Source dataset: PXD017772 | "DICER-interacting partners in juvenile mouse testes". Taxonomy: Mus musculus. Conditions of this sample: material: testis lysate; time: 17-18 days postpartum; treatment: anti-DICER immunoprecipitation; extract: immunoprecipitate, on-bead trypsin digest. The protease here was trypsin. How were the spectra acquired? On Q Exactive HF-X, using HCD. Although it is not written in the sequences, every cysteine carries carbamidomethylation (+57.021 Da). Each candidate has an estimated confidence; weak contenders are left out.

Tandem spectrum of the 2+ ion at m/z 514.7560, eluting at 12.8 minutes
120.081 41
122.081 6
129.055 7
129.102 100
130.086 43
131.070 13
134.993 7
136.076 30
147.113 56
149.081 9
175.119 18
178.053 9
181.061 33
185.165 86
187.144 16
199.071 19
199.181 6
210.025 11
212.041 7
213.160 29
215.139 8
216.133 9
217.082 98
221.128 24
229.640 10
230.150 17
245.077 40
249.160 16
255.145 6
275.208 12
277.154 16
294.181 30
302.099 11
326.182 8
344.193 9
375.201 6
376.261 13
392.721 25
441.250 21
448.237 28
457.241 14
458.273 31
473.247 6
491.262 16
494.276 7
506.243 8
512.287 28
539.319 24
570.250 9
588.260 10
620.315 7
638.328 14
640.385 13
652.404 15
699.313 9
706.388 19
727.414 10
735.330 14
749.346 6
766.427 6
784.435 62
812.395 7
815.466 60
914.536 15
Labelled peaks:
147.113	y1
294.181	y2
441.250	y3
512.287	y4
640.385	y5
727.414	y6
784.435	y7
392.721	y7^2
457.241	y8^2
245.077	b2
302.099	b3
588.260	b6
735.330	b7
129.102	y1-H2O
130.086	y1-NH3
277.154	y2-NH3
494.276	y4-H2O
766.427	y7-H2O
448.237	y8-H2O^2
570.250	b6-H2O
217.082	a2
506.243	precursor-NH3^2
216.133	internal SK
344.193	internal GSKA
120.081	immonium F
Assignment: DEGSKAFFK
ID confidence: firm
PTMs: none; Molecular formula: C47H69N11O15; Theoretical neutral mass: 1027.4975 Da; Mass error: -0.0 ppm; Share of listed intensity explained: 52%; Bond coverage: 8 of 8; Protein match: ADP/ATP translocase 2 (Slc25a5, P51881); Position in protein: 264-272; Organism: Mus musculus; Precursor neutral mass: 1027.497 Da; Order taken from the database: none
Further peaks fit a co-eluting peptide: IVYLYTKK [z=2] - b2 213.160, y2 275.208, y4 539.319, y5 652.404, y6 815.466, y7 914.536